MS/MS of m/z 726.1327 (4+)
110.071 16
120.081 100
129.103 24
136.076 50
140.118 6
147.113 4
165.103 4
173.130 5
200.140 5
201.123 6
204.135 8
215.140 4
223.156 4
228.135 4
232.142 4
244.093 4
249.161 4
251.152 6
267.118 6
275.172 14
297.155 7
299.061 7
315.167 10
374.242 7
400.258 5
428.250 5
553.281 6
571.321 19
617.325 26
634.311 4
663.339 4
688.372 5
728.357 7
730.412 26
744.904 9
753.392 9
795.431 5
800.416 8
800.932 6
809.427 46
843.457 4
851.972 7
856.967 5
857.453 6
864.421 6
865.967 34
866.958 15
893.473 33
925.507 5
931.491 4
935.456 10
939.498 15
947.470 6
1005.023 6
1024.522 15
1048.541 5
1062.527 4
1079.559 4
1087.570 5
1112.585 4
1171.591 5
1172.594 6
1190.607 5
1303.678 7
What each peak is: y1 +K 147.11 | y2 +G 204.14 | y3 +A 275.17 | y4 +V 374.24 | y6 +NE 617.33 | y7 +L 730.41 | y8 +Y 893.47 | y9 +M 1024.52 | y10 +F 1171.59 | y19++ 1087.57 | b2 +VT 201.12 | b3 +N 315.17 | b4 +I 428.25 | b13++ 688.37 | b14++ +L 744.90 | b15++ +E 809.43 | b16++ +L 865.97 | b17++ +F 939.50 | b18++ +M 1005.02 | b21+++ +YLN 800.42 | y1-H2O 129.10 | b3-H2O 297.16 | b16-H2O++ 856.97 | b16-NH3++ 857.45 | a2 173.13 | a4 400.26 | int(NI-CO) 200.14 | int(NI) 228.14 | int(NE) 244.09 | imm. F 120.08 | imm. Y 136.08 | y10 13C 1172.59
Leading candidate: VTNIKDGTTRTTSLELFMYLNEVAGK
Est. probability: 99%
Calculated mass: 2900.4954 Da
Error: +2.2 ppm
Intensity explained: 71%
Backbone bonds with an ion: 17 of 25
Source protein: Argininosuccinate synthase (Ass1, P16460)
Protein positions: 235-260
Protein's organism: Mus musculus

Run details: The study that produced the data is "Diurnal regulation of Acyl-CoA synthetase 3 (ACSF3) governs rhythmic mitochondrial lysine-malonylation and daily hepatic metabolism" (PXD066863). Sample source (organism): Mus musculus. Liver extracts in 8 M urea with inhibitors, mixed with heavy SILAC reference, reduced, alkylated, LysC/trypsin digested, HLB desalted; anti-malonyl-lysine immunoaffinity enrichment; nanoLC C18 90-min gradient on Orbitrap Exploris 480. Conditions of this sample: material: liver; genotype: Acsf3 knockdown (sh-Acsf3); time: 21 hour; extract: anti-malonyl-lysine antibody enrichment; spike-in: heavy SILAC liver reference mix. Proteolytic enzyme: trypsin. Fragmentation: HCD; instrument: Orbitrap Exploris 480.